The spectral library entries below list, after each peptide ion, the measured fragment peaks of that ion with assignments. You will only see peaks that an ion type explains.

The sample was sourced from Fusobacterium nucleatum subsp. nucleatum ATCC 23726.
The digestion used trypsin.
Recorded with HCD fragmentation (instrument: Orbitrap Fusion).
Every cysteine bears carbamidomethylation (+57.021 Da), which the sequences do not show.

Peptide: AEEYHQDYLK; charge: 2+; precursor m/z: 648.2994
peak 129.10 / 77 y_1-H2O
peak 130.09 / 55 y_1-NH3
peak 136.08 / 100 immonium Y
peak 147.11 / 94 y_1
peak 173.09 / 63 a_2
peak 201.09 / 73 b_2
peak 259.09 / 12 int(EE)
peak 260.20 / 24 y_2
peak 266.13 / 17 int(HQ)
peak 279.10 / 14 int(DY)
peak 301.13 / 14 int(YH)
peak 330.13 / 27 b_3
peak 381.15 / 23 int(HQD)
peak 402.21 / 15 y_6++
peak 407.16 / 11 int(QDY)
peak 423.26 / 16 y_3
peak 538.29 / 17 y_4
peak 544.22 / 27 int(YHQD)
peak 602.26 / 15 a_5
peak 630.25 / 12 b_5
peak 666.35 / 23 y_5
peak 803.41 / 36 y_6
peak 873.34 / 43 b_7
peak 966.47 / 17 y_7
peak 1008.41 / 13 a_8
peak 1036.40 / 17 b_8
Estimated confidence: very high

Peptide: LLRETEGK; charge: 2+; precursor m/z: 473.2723
peak 129.10 / 100 y_1-H2O
peak 130.09 / 32 y_1-NH3
peak 147.11 / 30 y_1
peak 186.12 / 9 y_2-H2O
peak 199.18 / 15 a_2
peak 204.13 / 30 y_2
peak 315.17 / 5 y_3-H2O
peak 383.28 / 6 b_3
peak 585.37 / 6 a_5
peak 613.37 / 9 b_5
peak 714.41 / 20 a_6
peak 719.37 / 6 y_6
peak 742.41 / 24 b_6
peak 771.44 / 9 a_7
peak 799.43 / 12 b_7
peak 832.45 / 8 y_7
Estimated confidence: very high

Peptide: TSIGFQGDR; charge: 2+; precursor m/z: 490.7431
peak 101.07 / 6 immonium Q
peak 120.08 / 11 immonium F
peak 158.09 / 4 y_1-NH3
peak 161.09 / 21 a_2
peak 171.08 / 6 b_2-H2O
peak 173.13 / 12 int(SI-CO)
peak 175.12 / 26 y_1
peak 189.09 / 17 b_2
peak 201.12 / 5 int(SI)
peak 284.16 / 5 b_3-H2O
peak 330.14 / 4 y_3-NH3
peak 347.17 / 11 y_3
peak 458.20 / 6 y_4-NH3
peak 475.23 / 13 y_4
peak 622.30 / 16 y_5
peak 662.29 / 5 y_6-NH3
peak 679.32 / 100 y_6
peak 792.40 / 25 y_7
peak 879.43 / 6 y_8
Estimated confidence: very high